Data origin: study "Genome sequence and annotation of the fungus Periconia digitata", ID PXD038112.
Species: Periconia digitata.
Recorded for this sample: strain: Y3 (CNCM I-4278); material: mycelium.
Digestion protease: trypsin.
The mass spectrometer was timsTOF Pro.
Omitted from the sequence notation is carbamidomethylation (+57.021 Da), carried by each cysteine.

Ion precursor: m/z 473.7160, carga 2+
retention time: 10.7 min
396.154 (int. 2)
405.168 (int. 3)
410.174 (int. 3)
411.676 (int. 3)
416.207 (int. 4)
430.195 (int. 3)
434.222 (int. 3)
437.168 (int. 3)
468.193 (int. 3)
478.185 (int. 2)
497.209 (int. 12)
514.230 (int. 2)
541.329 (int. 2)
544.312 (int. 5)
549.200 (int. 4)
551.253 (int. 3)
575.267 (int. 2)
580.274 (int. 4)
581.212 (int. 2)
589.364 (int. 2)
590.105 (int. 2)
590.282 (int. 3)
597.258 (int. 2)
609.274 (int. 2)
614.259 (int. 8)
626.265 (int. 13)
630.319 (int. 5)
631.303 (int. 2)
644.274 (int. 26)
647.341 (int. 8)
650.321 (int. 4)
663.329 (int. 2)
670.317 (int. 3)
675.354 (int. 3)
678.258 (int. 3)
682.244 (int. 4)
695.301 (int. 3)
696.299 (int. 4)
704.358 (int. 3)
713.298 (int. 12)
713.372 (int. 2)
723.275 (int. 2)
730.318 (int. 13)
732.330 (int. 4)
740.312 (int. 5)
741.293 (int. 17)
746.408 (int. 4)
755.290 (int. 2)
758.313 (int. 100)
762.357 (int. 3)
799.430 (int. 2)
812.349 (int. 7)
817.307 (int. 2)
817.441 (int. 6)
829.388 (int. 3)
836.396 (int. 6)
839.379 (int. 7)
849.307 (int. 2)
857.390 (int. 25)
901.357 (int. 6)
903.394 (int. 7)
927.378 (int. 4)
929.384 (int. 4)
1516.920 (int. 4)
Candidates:
- SGHQSFNVA (confidence 0.95)
Mods: none
Calculated mass: 945.4304 Da
Error: -13.7 ppm
Bonds covered: 6 of 8
From protein: Isocitrate dehydrogenase [NAD] subunit 1, mitochondrial (PDIGIT_LOCUS15233, A0A9W4UTF7)
Position in protein: 123-131
Observed mass: 945.417 Da
Specificity: one end was not made by the enzyme
Residues the ladder does not order: G2-Q4
Assignments:
758.313  b7
644.274  b6
857.390  b8
741.293  b7-NH3
626.265  b6-H2O
730.318  a7
497.209  b5
839.379  b8-H2O
740.312  b7-H2O
829.388  a8
410.174  b4
430.195  y8(2+)